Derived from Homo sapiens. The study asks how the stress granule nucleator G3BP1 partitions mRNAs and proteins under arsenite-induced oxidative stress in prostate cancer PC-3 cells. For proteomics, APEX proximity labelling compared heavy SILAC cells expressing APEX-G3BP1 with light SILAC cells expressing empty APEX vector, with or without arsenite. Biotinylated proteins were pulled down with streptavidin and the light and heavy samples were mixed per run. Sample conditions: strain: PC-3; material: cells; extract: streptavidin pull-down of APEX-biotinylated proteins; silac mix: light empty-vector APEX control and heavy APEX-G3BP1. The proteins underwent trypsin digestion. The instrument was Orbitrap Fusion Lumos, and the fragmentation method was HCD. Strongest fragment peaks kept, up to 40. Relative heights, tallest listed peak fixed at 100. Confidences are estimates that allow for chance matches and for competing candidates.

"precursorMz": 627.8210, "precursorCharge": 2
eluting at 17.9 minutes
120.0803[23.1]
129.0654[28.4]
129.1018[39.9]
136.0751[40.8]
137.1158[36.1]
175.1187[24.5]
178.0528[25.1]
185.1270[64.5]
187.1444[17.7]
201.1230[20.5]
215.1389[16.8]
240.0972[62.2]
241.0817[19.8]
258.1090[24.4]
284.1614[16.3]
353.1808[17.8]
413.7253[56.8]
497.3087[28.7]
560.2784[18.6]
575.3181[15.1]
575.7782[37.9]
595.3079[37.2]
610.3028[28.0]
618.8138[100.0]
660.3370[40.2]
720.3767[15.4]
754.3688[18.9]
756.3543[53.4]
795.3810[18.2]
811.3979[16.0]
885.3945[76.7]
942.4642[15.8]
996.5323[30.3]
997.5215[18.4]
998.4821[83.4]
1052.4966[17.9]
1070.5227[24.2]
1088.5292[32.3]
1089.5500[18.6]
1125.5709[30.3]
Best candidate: R(+10.01)LAEDEAFQR(+10.01) (99%)
Modifications: a heavy SILAC label on R1 and a heavy SILAC label on R10
Formula: C40[13C]12H83N9[15N]8O18
Calculated monoisotopic mass: 1253.6267 Da
Error: +0.6 ppm
Explained intensity: 29%
Bonds covered: 5 of 9
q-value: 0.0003
Taxon: Homo sapiens
Fragment matches:
120.0803[23.1] (immonium F)
129.0654[28.4] (none)
129.1018[39.9] (none)
136.0751[40.8] (none)
137.1158[36.1] (none)
175.1187[24.5] (none)
178.0528[25.1] (none)
185.1270[64.5] (y1)
187.1444[17.7] (none)
201.1230[20.5] (none)
215.1389[16.8] (none)
240.0972[62.2] (none)
241.0817[19.8] (none)
258.1090[24.4] (none)
284.1614[16.3] (none)
353.1808[17.8] (none)
413.7253[56.8] (none)
497.3087[28.7] (none)
560.2784[18.6] (none)
575.3181[15.1] (none)
575.7782[37.9] (none)
595.3079[37.2] (b5)
610.3028[28.0] (none)
618.8138[100.0] (p-H2O++)
660.3370[40.2] (y5)
720.3767[15.4] (none)
754.3688[18.9] (none)
756.3543[53.4] (none)
795.3810[18.2] (b7)
811.3979[16.0] (none)
885.3945[76.7] (none)
942.4642[15.8] (b8)
996.5323[30.3] (none)
997.5215[18.4] (none)
998.4821[83.4] (none)
1052.4966[17.9] (b9-H2O)
1070.5227[24.2] (b9)
1088.5292[32.3] (y9)
1089.5500[18.6] (none)
1125.5709[30.3] (none)